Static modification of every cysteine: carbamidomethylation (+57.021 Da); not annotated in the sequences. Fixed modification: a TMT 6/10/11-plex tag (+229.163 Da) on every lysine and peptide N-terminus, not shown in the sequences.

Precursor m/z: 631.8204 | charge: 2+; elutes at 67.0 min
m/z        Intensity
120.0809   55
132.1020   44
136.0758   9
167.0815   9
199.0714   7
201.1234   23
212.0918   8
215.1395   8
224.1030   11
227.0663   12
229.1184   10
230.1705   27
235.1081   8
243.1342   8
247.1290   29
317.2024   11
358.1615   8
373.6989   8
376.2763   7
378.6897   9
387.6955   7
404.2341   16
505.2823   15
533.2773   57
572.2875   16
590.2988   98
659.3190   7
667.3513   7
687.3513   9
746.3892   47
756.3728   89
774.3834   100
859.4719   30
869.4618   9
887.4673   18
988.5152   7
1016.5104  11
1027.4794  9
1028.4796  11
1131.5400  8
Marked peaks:
y1 132.1020
y2 247.1290
b1 317.2024
b2 404.2341
b3 533.2773
b4 590.2988
b5 687.3513
b6 774.3834
b7 887.4673
b8 1016.5104
b9 1131.5400
y2-H2O 229.1184
y3-H2O 358.1615
b4-H2O 572.2875
b6-H2O 756.3728
b7-H2O 869.4618
a3 505.2823
a6 746.3892
a7 859.4719
a8 988.5152
SL internal 201.1234
LE-CO internal 215.1395
LE internal 243.1342
cleaved tag 230.1705
Peptide matches:
1. SSEGPSLEDL | almost certain
Theoretical neutral mass: 1261.6241 Da | Explained intensity: 79% | Cleavages seen: 9 of 9 | Protein: Centromere protein M (CENPM, Q9NSP4) | Position in protein: 171-180 | Precursor neutral mass: 1261.626 Da | Stretches of unproven order: none

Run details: Source species: Homo sapiens. Sample details: strain: HEK293; material: cell lysate; treatment: anti-myc co-immunoprecipitation (PMP22 bait); extract: anti-myc immunoprecipitate; method: TMT 6-plex, MudPIT LC-MS/MS. Protein digestion was performed with trypsin. The spectra were recorded with HCD fragmentation.